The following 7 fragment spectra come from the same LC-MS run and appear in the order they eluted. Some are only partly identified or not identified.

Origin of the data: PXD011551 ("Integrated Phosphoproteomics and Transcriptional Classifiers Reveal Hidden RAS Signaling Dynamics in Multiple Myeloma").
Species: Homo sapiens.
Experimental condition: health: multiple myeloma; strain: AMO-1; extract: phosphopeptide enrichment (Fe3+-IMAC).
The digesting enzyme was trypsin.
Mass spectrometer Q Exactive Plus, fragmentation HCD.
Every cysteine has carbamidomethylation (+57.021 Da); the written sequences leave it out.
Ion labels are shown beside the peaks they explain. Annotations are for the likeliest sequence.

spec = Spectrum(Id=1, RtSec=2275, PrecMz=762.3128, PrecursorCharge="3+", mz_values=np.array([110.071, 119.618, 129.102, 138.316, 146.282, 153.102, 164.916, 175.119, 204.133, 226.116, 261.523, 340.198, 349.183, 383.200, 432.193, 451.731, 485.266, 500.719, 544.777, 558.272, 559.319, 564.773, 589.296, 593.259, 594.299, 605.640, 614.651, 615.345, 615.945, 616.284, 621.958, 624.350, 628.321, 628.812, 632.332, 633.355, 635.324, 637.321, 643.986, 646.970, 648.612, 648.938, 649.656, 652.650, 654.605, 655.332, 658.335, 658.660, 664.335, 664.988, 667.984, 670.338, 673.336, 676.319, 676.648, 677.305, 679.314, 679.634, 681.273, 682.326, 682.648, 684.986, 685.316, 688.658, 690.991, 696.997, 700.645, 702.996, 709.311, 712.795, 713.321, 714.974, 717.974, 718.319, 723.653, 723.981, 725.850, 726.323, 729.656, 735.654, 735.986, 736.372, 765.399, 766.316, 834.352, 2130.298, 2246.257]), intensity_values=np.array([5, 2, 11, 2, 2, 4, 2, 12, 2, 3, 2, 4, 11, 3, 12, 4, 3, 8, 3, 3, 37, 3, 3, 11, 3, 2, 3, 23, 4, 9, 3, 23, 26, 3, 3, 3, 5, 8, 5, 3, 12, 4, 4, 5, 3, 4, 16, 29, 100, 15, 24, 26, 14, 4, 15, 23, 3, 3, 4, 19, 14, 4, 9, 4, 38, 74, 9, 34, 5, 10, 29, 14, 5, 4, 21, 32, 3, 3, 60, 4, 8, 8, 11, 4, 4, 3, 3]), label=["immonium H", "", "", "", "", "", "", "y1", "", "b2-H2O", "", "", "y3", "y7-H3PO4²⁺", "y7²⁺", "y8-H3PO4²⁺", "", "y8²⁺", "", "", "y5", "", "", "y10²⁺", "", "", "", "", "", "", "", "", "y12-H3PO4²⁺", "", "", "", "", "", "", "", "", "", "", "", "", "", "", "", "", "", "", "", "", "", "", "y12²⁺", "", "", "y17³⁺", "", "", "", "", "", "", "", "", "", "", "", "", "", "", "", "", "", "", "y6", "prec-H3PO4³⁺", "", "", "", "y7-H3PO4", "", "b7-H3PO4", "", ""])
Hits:
* DKPRS(ph)TS(ph)PAGQHHS(ph)PISSR - moderate
* DKPRST(ph)S(ph)PAGQHHS(ph)PISSR - very low
Source protein: Zinc finger CCCH domain-containing protein 13 (ZC3H13, Q5T200)
Residues: 312-330
Protein's organism: Homo sapiens

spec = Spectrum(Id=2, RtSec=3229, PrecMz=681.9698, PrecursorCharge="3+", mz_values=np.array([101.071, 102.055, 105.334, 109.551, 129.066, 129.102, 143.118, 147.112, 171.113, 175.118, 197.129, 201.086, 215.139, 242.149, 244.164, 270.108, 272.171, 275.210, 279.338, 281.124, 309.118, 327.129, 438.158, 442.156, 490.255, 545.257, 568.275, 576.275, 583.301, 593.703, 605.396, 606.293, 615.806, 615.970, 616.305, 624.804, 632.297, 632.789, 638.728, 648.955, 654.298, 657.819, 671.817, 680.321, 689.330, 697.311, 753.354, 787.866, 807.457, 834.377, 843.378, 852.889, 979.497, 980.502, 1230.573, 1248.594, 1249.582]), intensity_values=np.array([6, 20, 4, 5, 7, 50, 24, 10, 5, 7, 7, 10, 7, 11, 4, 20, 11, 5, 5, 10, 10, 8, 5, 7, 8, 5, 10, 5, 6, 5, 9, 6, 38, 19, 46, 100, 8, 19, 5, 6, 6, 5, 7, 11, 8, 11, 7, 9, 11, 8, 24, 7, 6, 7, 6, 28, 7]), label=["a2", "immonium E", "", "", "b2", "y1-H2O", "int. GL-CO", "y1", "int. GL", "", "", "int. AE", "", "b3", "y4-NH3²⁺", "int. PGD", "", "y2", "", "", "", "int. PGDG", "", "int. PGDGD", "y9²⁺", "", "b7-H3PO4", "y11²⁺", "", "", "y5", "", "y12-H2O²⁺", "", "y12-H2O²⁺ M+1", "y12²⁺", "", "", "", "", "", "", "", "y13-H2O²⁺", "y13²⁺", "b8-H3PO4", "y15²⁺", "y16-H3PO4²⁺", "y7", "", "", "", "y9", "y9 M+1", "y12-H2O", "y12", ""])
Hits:
* AGLES(ph)GAEPGDGDSDTTKKK selected as M+1 - very high
Explained intensity: 70%
Source protein: H/ACA ribonucleoprotein complex subunit DKC1 (DKC1, O60832)
Residues: 481-500
Protein's organism: Homo sapiens

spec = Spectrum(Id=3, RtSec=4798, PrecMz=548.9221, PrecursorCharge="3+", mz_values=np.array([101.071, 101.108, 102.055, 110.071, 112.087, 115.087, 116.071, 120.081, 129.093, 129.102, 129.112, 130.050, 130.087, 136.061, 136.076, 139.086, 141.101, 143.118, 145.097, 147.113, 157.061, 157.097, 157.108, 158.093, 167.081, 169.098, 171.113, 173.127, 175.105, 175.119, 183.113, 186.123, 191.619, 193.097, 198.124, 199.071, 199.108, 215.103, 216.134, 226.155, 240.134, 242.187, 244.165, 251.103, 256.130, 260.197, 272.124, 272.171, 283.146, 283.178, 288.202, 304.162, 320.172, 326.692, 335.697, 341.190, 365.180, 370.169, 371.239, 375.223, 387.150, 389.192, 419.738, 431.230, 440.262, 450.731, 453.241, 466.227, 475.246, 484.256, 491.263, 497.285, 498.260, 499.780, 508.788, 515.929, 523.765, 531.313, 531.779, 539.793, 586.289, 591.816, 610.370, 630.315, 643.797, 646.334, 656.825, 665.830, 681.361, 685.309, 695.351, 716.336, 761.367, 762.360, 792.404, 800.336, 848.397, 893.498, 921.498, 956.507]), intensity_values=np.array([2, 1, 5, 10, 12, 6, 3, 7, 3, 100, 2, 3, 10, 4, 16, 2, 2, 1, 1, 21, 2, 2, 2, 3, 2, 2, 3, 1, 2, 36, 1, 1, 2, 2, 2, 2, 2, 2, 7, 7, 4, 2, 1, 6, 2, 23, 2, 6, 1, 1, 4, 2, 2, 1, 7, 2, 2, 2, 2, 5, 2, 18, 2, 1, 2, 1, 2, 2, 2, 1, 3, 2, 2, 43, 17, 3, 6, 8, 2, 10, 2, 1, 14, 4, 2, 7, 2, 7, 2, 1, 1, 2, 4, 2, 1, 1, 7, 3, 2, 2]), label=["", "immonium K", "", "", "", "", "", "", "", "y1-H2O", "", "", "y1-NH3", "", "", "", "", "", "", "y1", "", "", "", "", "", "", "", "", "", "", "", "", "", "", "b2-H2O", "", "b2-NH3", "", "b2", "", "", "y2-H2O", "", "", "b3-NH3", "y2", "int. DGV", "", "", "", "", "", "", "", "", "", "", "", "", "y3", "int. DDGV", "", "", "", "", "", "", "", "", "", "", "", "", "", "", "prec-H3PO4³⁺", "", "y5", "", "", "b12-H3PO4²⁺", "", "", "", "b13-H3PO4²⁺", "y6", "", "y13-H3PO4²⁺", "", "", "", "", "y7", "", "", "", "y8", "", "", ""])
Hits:
* SKGKDS(ph)LSDDGVDLK selected as M+1 - high
* SKGKDSLS(ph)DDGVDLK selected as M+1 - very low
Explained intensity: 39%
Source protein: Tyrosine-protein kinase Lyn (LYN, P07948)
Residues: 6-20
Protein's organism: Homo sapiens

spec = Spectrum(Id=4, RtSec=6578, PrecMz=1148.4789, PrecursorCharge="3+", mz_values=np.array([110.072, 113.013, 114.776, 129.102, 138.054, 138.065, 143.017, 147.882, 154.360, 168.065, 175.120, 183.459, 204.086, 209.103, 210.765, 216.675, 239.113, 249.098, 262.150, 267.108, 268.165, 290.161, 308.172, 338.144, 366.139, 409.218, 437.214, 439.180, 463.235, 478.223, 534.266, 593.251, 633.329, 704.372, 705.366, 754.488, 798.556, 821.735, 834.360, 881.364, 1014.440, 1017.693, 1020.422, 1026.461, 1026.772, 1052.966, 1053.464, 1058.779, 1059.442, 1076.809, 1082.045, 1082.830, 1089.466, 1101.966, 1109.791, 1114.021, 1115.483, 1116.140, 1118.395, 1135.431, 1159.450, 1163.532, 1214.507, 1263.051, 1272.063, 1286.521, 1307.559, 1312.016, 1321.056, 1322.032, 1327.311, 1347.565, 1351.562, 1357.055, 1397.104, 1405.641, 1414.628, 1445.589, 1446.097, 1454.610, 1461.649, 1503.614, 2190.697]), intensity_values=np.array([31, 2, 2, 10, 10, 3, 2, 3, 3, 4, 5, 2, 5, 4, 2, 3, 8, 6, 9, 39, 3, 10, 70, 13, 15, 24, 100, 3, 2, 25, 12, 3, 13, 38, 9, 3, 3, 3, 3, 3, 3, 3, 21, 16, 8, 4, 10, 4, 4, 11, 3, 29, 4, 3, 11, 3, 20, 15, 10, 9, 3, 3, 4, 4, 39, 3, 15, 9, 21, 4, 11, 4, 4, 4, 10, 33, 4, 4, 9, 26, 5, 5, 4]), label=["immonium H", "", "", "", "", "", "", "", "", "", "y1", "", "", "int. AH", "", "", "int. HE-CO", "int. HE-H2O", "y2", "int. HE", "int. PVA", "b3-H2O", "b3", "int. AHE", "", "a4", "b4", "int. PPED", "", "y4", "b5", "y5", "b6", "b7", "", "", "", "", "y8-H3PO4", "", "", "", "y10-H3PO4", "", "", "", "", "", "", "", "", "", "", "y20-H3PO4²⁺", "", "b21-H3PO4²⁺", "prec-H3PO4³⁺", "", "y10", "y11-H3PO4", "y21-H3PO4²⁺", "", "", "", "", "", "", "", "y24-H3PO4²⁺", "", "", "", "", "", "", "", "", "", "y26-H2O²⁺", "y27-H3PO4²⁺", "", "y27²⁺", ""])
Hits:
* VAHEPVAPPEDKES(ph)ESEAKVDGETAS(ph)DSESR selected as M+1 - very low
* VAHEPVAPPEDKESES(ph)EAKVDGETAS(ph)DSESR selected as M+1 - very low
* VAHEPVAPPEDKES(ph)ESEAKVDGET(ph)ASDSESR selected as M+1 - very low
* VAHEPVAPPEDKESES(ph)EAKVDGET(ph)ASDSESR selected as M+1 - very low
Source protein: Phosphatidate cytidylyltransferase 2 (CDS2, O95674)
Residues: 8-38
Protein's organism: Homo sapiens

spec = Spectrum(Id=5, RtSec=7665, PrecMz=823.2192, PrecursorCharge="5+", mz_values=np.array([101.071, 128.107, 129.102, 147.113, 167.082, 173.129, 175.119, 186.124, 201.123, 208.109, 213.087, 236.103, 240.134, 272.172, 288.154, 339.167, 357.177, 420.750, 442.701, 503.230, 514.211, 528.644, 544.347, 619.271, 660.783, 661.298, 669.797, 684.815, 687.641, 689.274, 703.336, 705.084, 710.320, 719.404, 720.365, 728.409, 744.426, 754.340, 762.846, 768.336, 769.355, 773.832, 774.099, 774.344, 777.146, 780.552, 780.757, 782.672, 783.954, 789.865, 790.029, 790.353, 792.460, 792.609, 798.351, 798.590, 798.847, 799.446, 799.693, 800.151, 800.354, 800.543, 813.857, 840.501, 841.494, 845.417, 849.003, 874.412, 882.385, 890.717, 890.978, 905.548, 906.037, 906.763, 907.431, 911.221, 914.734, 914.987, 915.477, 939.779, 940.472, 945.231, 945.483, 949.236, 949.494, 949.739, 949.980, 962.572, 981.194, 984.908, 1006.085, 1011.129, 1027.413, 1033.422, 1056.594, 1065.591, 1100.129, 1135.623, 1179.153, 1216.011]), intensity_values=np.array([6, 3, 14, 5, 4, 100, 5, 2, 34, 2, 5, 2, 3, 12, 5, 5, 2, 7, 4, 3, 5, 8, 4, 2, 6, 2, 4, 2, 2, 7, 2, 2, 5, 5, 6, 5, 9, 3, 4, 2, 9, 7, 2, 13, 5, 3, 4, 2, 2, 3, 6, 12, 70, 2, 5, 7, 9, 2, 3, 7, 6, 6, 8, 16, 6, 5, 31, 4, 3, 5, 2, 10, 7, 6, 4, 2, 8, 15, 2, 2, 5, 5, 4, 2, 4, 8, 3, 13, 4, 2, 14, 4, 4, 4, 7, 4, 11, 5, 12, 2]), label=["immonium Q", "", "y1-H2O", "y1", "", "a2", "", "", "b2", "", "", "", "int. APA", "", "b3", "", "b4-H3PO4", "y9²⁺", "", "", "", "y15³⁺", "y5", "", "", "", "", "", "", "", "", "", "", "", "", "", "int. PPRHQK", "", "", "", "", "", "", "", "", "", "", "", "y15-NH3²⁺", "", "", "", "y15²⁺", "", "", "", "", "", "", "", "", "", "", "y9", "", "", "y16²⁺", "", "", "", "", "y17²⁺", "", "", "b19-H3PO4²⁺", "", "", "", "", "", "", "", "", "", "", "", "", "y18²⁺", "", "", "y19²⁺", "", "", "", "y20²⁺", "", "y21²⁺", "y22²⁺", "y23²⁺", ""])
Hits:
* TVSS(ph)PPTS(ph)PRPGSAATVSASTSNIIPPRHQKPAGAPATKK selected as M+2 - low
* TVSS(ph)PPTSPRPGS(ph)AATVSASTSNIIPPRHQKPAGAPATKK selected as M+2 - very low
* TVSSPPTS(ph)PRPGS(ph)AATVSASTSNIIPPRHQKPAGAPATKK selected as M+2 - very low

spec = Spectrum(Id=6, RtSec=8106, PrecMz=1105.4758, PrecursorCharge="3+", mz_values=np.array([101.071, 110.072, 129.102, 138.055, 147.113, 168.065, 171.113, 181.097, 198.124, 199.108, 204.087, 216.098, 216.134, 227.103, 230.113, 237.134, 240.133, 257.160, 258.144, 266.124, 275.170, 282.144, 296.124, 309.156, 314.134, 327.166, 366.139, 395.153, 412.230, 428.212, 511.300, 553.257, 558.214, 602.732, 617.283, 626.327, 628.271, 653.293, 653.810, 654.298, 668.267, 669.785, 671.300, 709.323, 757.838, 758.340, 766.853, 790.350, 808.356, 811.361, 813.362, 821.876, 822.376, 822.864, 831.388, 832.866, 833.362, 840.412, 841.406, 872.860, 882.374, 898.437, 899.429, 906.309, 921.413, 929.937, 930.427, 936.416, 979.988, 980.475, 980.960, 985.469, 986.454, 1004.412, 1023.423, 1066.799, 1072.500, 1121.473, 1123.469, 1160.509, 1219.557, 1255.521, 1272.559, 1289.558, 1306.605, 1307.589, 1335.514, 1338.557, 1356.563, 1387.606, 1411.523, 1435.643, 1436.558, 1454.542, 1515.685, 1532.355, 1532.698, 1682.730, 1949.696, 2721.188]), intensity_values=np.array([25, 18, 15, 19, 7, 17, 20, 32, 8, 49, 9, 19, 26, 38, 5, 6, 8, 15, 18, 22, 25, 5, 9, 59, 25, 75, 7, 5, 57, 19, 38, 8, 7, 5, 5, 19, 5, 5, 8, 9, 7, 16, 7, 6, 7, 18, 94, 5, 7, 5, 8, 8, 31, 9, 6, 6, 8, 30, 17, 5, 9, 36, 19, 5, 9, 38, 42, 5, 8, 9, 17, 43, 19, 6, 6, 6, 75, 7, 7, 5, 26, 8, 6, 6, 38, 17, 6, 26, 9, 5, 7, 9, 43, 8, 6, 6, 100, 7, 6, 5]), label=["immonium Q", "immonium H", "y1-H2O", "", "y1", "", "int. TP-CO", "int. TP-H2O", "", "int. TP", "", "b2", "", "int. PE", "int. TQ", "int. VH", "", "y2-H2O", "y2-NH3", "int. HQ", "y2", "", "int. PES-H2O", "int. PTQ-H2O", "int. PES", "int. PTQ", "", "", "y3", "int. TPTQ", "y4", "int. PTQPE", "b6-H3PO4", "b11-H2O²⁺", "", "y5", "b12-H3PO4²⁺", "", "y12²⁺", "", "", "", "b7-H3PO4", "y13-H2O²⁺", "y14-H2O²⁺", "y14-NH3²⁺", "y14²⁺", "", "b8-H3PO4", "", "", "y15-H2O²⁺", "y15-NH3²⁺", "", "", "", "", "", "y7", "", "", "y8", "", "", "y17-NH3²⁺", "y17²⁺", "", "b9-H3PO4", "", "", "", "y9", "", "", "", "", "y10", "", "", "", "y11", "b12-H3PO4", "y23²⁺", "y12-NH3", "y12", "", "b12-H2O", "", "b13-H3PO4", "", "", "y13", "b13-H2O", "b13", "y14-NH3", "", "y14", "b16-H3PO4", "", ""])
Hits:
* TNS(ph)DSALHQSTMTPTQPESFSSGSQDVHQK selected as M+2 - low
* TNSDS(ph)ALHQSTMTPTQPESFSSGSQDVHQK selected as M+2 - low
Source protein: CREB-regulated transcription coactivator 1 (CRTC1, Q6UUV9)
Residues: 149-178
Protein's organism: Homo sapiens

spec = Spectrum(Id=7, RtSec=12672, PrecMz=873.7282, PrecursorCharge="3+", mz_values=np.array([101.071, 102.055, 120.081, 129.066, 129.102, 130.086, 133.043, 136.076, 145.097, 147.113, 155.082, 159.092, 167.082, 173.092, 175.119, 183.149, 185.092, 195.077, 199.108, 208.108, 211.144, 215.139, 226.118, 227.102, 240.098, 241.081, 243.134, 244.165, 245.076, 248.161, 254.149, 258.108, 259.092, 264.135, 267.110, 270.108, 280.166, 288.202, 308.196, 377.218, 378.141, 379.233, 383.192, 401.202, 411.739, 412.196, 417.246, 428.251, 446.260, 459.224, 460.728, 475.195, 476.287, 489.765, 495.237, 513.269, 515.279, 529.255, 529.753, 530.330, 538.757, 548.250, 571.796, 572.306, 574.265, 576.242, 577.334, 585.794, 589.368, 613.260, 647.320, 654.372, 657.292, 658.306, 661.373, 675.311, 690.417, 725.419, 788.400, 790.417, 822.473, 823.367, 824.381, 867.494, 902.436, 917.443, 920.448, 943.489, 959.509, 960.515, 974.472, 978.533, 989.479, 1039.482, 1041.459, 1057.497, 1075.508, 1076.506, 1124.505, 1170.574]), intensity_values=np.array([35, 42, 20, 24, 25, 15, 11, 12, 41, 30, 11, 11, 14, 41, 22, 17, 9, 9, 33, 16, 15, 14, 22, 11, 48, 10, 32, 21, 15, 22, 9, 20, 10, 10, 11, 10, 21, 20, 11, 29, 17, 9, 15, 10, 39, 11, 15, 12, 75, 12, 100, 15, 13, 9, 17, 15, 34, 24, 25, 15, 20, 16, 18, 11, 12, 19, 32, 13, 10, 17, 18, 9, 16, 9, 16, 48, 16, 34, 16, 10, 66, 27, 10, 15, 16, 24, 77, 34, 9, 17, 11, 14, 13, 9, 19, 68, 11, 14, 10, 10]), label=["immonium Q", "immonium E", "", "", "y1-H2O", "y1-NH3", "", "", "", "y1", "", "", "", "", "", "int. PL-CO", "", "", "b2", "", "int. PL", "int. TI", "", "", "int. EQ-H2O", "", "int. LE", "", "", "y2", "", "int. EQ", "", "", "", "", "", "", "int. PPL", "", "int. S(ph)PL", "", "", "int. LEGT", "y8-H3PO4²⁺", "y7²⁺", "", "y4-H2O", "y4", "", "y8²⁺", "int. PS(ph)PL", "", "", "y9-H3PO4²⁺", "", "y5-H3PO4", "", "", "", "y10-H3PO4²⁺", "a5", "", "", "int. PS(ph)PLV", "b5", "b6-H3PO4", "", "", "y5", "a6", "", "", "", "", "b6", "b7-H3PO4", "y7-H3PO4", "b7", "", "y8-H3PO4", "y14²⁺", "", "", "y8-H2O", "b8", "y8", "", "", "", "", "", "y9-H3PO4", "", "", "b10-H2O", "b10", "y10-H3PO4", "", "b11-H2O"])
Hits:
* TPS(ph)PLVLEGTIEQSS(ph)PPLS(ph)PTTK - high
Precursor error: +2.2 ppm
Explained intensity: 60%
Source protein: Lymphocyte-specific protein 1 (LSP1, P33241)
Residues: 175-197
Protein's organism: Homo sapiens